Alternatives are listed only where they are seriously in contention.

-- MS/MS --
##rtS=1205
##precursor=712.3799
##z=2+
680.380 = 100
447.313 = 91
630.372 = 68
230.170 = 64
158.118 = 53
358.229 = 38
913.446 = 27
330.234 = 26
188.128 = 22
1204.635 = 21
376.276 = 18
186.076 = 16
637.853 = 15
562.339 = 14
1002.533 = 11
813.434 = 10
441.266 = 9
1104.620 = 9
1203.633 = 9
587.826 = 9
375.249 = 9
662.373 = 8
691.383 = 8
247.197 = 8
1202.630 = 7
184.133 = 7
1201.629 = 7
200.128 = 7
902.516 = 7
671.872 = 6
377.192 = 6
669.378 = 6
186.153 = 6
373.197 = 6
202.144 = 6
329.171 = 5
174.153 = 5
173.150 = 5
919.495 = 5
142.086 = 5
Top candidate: (tmt)-QM(ox)K(succ)EDAK(tmt) - 0.90
Modified residues: a TMT 6/10/11-plex tag on the N-terminus, oxidation on M2, succinylation on K3 and a TMT 6/10/11-plex tag on K7
Formula: C54[13C]8H104N12[15N]2O21S
Mass error: +1.6 ppm
Matched intensity: 55%
Bonds covered: 6 of 6
Species: Mus musculus
Observed mass: 1422.745 Da
Fragment matches: 680.380 precursor-64(2+), 447.313 y2, 230.170 cleaved tag, 358.229 b1, 913.446 b5-64, 330.234 a1, 376.276 y1, 562.339 y3, 1002.533 y6-64, 441.266 b2-64, 691.383 y4, 669.378 b3-64, 919.495 y5

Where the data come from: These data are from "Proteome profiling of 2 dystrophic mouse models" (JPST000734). The material is from Mus musculus. Recorded for this sample: strain: C57BL/6 background; material: tibialis anterior muscle; health: mixed: healthy and Duchenne muscular dystrophy models; time: 16 weeks of age; multiplexed genotypes: wild type, mdx, mdx52 (3 mice each); fraction: IEF fraction 30. The protease used was trypsin. The fragmentation method was HCD, and the measurements were made on Q Exactive.